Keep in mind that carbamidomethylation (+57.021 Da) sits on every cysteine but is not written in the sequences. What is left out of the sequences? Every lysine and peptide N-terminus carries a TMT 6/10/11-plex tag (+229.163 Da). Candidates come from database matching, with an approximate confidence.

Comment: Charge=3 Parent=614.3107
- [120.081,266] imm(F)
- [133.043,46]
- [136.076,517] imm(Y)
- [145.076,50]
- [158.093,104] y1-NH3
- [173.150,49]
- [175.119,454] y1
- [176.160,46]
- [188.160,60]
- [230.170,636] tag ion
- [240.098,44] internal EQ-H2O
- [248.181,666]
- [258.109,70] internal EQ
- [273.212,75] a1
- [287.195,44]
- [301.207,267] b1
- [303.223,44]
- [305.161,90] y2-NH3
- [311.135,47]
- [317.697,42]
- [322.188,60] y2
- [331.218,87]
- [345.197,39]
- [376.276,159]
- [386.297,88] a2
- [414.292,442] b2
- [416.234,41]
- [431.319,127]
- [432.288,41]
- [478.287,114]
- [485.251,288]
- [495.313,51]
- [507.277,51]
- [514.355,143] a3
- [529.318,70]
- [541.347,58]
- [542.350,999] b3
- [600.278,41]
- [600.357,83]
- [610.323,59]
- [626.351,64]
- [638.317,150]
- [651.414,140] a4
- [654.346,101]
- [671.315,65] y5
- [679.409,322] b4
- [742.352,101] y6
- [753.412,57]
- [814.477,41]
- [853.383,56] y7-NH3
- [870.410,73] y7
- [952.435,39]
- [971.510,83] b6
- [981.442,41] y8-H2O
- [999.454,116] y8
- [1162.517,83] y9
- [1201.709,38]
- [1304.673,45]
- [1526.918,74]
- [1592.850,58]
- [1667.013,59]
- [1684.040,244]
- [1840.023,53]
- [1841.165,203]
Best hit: AIQHYEQASDFFR (confidence 99%)
Mods: only the fixed ones
Chemical formula: C81[13C]4H122N21[15N]O24
Precursor mass error: -0.2 ppm
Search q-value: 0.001
Order not fixed by the main ion series: S9-F11

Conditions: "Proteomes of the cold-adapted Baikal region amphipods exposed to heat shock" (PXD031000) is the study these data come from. Sample conditions: organism: Eulimnogammarus verrucosus; material: whole body; mixed conditions: heat shock (24.6 °C, 24 h), control 6 °C before and after exposition, pooled reference. Proteolysis: trypsin. For these measurements the instrument was Q Exactive. Peaks come from MaxQuant's processed lists, in which most multiply charged fragments are given as 1+.